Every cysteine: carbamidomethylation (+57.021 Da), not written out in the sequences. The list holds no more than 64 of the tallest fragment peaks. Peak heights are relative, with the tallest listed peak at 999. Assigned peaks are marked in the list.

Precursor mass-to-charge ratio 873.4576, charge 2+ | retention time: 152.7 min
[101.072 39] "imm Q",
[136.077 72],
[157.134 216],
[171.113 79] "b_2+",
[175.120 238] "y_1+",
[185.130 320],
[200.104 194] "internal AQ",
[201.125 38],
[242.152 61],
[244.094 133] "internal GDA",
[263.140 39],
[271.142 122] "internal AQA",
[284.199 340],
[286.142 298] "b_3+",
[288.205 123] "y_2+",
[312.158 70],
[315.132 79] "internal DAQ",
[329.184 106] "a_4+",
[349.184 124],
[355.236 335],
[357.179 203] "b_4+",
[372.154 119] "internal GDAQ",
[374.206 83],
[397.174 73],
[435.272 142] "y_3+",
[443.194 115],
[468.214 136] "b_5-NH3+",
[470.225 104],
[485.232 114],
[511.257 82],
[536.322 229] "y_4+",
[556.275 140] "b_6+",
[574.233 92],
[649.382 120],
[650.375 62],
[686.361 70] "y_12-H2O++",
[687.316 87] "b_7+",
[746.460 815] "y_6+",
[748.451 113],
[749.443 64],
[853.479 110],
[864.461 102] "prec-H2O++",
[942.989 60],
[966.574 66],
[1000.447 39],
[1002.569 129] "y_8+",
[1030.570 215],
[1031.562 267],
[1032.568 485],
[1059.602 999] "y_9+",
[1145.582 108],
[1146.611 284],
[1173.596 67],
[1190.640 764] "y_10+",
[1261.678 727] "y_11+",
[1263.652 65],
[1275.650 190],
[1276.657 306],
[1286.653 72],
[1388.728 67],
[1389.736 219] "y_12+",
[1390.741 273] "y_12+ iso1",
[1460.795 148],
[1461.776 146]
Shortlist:
* IGDAQAMGQQPITFLR (0.99)
Mods: none; Formula: C76H124N22O23S; Calculated monoisotopic mass: 1744.8930 Da; Precursor error: +4.4 ppm; Protein match: Alanine aminotransferase 2 (GPT2, Q8TD30); Residues: 95-110; Taxon: Homo sapiens; Residues the ladder does not order: I1-G2, P11-I12

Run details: The origin of the sample is Homo sapiens. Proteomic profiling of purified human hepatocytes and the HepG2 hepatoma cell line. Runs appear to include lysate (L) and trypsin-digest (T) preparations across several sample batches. MS/MS fragmentation: HCD.